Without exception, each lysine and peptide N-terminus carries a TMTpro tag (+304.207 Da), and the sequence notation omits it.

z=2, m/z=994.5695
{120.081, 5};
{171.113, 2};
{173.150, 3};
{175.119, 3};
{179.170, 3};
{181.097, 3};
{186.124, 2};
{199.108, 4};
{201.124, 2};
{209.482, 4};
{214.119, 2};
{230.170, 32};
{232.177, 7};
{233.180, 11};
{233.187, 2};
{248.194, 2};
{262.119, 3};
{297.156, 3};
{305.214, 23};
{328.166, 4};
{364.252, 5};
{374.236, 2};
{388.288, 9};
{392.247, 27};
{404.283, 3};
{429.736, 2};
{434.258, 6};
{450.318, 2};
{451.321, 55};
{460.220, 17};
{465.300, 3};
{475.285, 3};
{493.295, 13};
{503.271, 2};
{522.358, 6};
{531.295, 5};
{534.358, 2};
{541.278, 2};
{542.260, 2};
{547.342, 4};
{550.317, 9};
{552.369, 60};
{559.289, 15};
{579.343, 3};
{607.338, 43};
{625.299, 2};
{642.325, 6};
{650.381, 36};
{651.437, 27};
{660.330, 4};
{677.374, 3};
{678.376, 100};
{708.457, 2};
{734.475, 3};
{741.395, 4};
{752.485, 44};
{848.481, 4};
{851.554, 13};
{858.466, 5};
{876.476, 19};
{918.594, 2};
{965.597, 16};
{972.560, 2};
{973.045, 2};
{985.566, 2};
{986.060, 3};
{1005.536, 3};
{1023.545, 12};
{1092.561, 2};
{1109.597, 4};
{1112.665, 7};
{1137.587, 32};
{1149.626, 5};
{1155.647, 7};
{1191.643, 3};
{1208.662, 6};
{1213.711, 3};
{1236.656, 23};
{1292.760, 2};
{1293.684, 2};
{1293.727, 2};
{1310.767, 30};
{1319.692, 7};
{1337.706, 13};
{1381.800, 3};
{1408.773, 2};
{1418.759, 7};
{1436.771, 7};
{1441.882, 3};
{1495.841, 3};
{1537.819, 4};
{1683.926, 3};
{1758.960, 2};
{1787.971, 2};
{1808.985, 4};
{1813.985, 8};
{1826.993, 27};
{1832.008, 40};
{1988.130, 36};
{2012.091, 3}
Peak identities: 451.321 -> y_1 +K | 552.369 -> y_2 +T | 651.437 -> y_3 +V | 752.485 -> y_4 +T | 851.554 -> y_5 +V | 965.597 -> y_6 +N | 1112.665 -> y_7 +F | 1213.711 -> y_8 +T | 1310.767 -> y_9 +P | 1381.800 -> y_10 +A | 1495.841 -> y_12 +GG | 392.247 -> b_1 +S | 493.295 -> b_2 +T | 550.317 -> b_3 +G | 607.338 -> b_4 +G | 678.376 -> b_5 +A | 876.476 -> b_7 +PT | 1023.545 -> b_8 +F | 1137.587 -> b_9 +N | 1236.656 -> b_10 +V | 1337.706 -> b_11 +T | 1436.771 -> b_12 +V | 1537.819 -> b_13 +T | 534.358 -> y_2-H2O | 734.475 -> y_4-H2O | 1292.760 -> y_9-H2O | 475.285 -> b_2-H2O | 858.466 -> b_7-H2O | 1005.536 -> b_8-H2O | 1319.692 -> b_11-H2O | 1418.759 -> b_12-H2O | 364.252 -> a_1 | 465.300 -> a_2 | 579.343 -> a_4 | 650.381 -> a_5 | 848.481 -> a_7 | 1109.597 -> a_9 | 1208.662 -> a_10 | 1408.773 -> a_12 | 985.566 -> parent-H2O²⁺ | 986.060 -> parent-NH3²⁺ | 1988.130 -> parent | 171.113 -> internal PT-CO | 181.097 -> internal PT-H2O | 186.124 -> internal NV-CO | 199.108 -> internal PT | 201.124 -> internal VT | 214.119 -> internal NV | 262.119 -> internal FN | 460.220 -> internal PTFN | 559.289 -> internal PTFNV | 120.081 -> imm. F | 305.214 -> tag ion
Peptide: STGGAPTFNVTVTK [99%]
Modifications: only the fixed ones
Chemical formula: C76[13C]14H148N18[15N]4O27
Calculated monoisotopic mass: 1987.1235 Da
Matched intensity: 75%
Cleavages seen: 13 of 13
From protein: Profilin-1 (PFN1, P07737)
Position in protein: 92-105
Protein's organism: Homo sapiens
Observed mass: 1987.124 Da

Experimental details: The biological material was derived from Homo sapiens. Enzymatic digestion was performed using trypsin. The data come from Q Exactive HF-X. Processing: isotope clusters collapsed and converted to charge 1; other peaks left as measured.